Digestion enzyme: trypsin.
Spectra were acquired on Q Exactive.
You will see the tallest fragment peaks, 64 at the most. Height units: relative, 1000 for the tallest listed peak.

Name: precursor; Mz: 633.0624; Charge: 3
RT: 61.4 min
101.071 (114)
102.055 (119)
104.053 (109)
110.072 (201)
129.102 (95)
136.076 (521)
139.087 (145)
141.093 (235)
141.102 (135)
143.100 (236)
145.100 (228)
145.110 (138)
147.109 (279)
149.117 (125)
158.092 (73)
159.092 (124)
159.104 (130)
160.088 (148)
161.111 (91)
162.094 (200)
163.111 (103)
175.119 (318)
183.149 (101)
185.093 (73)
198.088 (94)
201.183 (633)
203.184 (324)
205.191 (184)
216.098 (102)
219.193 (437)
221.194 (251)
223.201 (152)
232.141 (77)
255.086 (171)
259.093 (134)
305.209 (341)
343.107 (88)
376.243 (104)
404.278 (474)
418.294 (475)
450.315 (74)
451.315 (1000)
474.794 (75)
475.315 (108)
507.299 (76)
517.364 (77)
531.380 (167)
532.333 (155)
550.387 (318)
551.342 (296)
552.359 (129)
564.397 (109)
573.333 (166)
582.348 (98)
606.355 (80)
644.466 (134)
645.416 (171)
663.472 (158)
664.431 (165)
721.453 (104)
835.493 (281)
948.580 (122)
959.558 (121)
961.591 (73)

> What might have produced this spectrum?
[iTRAQ8plex]-VFIGNLNTALVK[iTRAQ8plex] [0.95]

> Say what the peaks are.
451.315 (y1) | 550.387 (y2) | 663.472 (y3) | 404.278 (b1) | 551.342 (b2) | 664.431 (b3) | 721.453 (b4) | 835.493 (b5) | 948.580 (b6) | 305.209 (intact tag)